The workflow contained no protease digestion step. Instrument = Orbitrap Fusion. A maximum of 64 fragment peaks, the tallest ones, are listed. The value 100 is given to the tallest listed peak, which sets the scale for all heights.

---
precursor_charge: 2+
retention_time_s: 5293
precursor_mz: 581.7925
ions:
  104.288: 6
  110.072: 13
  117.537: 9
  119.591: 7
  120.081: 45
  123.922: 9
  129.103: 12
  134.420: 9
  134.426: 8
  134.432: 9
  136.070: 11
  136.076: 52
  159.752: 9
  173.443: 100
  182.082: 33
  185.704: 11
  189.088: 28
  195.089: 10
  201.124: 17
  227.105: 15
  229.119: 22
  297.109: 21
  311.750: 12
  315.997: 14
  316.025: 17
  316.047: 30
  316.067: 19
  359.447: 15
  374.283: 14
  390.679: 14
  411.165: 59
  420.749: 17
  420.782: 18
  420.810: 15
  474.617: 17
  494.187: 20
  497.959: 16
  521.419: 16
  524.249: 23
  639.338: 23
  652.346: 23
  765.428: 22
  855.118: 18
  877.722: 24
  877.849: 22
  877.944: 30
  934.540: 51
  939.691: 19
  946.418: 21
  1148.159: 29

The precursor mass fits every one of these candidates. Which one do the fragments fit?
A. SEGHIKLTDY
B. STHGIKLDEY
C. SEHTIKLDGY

SEGHIKLTDY, labeled A. Matches (b and y ions) = 7 for A, 2 for B and 1 for C.

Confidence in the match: confident, 99%
Assigned peaks:
182.082  y1
297.109  y2
639.338  y5
411.165  b4
524.249  b5
652.346  b6
765.428  b7
189.088  a2
110.072  immonium H
136.076  immonium Y